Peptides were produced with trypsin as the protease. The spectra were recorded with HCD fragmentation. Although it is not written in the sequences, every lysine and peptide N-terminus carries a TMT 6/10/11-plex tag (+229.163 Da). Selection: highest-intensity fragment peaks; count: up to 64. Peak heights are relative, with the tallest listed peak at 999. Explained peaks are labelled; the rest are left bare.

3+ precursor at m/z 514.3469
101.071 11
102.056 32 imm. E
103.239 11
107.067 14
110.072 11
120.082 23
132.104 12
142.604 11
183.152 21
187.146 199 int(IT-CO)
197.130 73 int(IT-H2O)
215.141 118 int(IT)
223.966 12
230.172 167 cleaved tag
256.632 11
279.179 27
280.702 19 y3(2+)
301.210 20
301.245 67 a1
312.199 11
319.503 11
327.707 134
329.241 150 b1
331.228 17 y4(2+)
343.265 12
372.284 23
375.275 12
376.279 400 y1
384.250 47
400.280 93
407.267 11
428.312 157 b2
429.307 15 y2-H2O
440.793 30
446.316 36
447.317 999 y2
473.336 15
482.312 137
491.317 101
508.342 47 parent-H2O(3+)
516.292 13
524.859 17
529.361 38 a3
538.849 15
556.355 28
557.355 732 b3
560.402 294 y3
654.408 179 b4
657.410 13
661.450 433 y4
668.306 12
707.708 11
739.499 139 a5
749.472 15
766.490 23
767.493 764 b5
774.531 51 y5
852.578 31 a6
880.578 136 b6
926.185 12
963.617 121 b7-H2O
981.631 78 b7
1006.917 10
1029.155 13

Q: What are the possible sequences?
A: VVEPLITLAK
Confidence in the match: almost certain
Other candidates: none

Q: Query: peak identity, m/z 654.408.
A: The peak at m/z 654.408 is the ion b4, which here means the first 4 residues (VVEP), charge 1+.

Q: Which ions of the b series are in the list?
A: b1, b2, b3, b4, b5, b6 and b7.